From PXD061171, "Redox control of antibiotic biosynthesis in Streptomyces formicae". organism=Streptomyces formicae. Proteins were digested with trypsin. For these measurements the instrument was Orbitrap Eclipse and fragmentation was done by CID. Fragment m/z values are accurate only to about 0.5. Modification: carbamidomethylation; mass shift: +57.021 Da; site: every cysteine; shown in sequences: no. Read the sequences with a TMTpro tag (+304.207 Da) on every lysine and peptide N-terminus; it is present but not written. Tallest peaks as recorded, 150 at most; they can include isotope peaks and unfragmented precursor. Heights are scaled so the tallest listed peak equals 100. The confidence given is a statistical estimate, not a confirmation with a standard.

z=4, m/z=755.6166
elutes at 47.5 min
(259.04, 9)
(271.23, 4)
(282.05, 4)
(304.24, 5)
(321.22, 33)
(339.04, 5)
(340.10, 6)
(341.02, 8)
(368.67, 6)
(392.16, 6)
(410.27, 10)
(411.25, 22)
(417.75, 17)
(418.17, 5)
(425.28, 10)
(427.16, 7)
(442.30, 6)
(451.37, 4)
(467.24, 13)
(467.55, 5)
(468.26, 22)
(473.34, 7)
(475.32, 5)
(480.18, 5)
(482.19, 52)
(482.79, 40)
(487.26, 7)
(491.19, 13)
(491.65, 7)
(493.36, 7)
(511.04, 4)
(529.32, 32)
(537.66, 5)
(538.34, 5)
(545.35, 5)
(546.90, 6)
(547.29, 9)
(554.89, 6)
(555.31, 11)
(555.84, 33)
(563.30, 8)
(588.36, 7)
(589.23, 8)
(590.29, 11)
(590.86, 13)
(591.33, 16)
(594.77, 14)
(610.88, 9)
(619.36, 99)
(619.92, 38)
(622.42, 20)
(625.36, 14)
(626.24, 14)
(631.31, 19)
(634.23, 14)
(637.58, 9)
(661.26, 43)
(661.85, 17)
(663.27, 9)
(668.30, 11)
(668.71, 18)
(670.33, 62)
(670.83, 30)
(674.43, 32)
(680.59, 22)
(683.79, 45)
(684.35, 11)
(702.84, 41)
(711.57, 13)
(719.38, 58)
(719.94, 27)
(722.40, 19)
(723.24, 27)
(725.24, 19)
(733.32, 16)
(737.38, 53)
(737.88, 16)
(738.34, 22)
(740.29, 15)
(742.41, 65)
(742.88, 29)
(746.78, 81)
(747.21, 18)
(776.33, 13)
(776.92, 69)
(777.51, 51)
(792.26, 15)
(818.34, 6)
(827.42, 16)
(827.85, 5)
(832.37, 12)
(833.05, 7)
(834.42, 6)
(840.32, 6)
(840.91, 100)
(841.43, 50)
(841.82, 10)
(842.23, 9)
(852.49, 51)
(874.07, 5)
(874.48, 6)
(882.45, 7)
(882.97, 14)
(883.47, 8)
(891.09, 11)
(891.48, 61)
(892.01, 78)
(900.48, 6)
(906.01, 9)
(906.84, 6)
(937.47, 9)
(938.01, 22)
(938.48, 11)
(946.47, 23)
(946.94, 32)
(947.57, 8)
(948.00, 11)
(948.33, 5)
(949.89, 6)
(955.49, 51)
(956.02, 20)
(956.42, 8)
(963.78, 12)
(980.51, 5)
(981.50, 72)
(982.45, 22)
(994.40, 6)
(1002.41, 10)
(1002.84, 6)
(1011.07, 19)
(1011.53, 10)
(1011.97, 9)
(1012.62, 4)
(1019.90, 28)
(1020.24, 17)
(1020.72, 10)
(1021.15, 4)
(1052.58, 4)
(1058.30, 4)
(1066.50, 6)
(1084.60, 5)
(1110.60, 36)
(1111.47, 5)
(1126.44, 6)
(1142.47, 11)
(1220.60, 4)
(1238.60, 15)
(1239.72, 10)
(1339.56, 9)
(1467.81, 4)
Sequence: STEETEEQTQDAQ(deam)GSEDLKER (95%)
Mods: deamidation on Q13
Formula: C110[13C]14H201N29[15N]4O53
Precursor error: -0.8 ppm
Matched intensity: 31%
Bonds covered: 15 of 20
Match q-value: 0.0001
Organism: Streptomyces formicae
Neutral mass: 3018.437 Da
Fragment ions: 304.24: y2, 392.16: b1, 475.32: b2-H2O, 482.79: y5(2+), 493.36: b2, 619.36: y8(2+), 622.42: b3, 637.58: y14(3+), 680.59: y15(3+), 719.38: y10(2+), 733.32: b4-H2O, 776.92: y11(2+), 792.26: b11(2+), 827.42: b12(2+), 834.42: b5-H2O, 840.91: y12(2+), 852.49: b5, 891.48: y13(2+), 955.49: y14(2+), 981.50: b6, 982.45: b6+i, 1020.24: y15(2+), 1084.60: y16(2+), 1110.60: b7, 1111.47: b7+i, 1142.47: b18(2+), 1238.60: b8, 1239.72: b8+i, 1339.56: b9, 1467.81: b10